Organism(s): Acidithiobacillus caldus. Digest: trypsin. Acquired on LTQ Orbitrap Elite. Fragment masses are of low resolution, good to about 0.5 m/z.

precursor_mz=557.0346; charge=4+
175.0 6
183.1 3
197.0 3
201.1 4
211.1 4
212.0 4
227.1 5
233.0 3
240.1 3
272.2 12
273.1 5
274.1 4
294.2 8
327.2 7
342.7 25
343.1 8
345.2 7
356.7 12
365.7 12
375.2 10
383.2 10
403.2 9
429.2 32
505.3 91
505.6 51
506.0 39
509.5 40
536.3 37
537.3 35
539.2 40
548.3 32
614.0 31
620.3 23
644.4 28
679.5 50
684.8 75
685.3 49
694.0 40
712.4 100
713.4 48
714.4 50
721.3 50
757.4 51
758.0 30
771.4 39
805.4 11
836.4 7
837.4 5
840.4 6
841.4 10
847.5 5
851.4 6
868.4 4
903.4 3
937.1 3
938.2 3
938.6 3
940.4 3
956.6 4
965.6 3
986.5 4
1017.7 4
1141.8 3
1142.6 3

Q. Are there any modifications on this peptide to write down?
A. No.

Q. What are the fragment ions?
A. 375.2 y3 +VEK, 429.2 y7²⁺, 986.5 y8 +E, 644.4 y11²⁺ +LGM, 757.4 y13²⁺ +PE, 505.3 y13³⁺, 343.1 b3 +GRE, 712.4 b6 +MTH, 356.7 b6²⁺, 938.6 b8 +PE, 620.3 b11²⁺ +LGM, 684.8 b12²⁺ +E, 694.0 b18³⁺, 840.4 y7-NH3, 713.4 b6 13C

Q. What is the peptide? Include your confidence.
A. GREMTHPELGMEVLNRVEK
Confidence: 0.99

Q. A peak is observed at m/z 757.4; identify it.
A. m/z 757.4 corresponds to y13²⁺, i.e. the last 13 residues (PELGMEVLNRVEK), charge 2+.

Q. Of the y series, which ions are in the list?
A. y3, y7, y8, y11 and y13.

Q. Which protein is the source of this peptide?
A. Translation initiation factor IF-3 (infC, A0A1E7YRM7), residues 114 to 132.

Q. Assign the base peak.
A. The peak at m/z 712.4 comes from b6, that is, the first 6 residues (GREMTH), charge 1+.